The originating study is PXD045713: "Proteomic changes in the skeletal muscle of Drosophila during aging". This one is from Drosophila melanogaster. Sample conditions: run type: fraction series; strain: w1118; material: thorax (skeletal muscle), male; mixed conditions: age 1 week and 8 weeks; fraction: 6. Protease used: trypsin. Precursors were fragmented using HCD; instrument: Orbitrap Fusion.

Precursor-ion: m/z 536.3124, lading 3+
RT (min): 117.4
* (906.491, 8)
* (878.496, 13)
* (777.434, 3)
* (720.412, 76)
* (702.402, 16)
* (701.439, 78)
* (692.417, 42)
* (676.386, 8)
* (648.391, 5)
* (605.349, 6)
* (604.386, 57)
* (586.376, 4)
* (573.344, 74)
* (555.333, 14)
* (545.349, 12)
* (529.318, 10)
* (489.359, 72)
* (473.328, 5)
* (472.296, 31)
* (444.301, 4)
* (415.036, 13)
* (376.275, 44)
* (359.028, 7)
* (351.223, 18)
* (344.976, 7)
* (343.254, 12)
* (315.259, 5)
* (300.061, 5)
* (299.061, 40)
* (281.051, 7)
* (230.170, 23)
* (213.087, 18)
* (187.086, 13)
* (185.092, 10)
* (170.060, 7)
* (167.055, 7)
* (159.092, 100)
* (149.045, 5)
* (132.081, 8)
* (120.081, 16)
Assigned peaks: 159.092: imm. W, 701.439: y(4)+, 720.412: b(4)+, 573.344: b(3)+, 489.359: y(2)+, 604.386: y(3)+, 376.275: y(1)+, 692.417: a(4)+, 472.296: b(2)+, 230.170: intact tag, 213.087: int(PD), 351.223: y(4)++, 702.402: b(4)-H2O+, 120.081: imm. F, 555.333: b(3)-H2O+, 878.496: a(5)+, 343.254: b(1)+, 545.349: a(3)+, 185.092: int(PD-CO), 906.491: b(5)+, 315.259: a(1)+, 444.301: a(2)+, 586.376: y(3)-H2O+
Rank 1: [TMT6plex]-LETFWPDLK[TMT6plex] (0.99)
Calculated monoisotopic mass: 1605.9172 Da
Explained intensity: 83%
Backbone bonds with an ion: 8 of 8
Source protein: RE50319p (RNaseX25, Q5U199)
Location: 172-180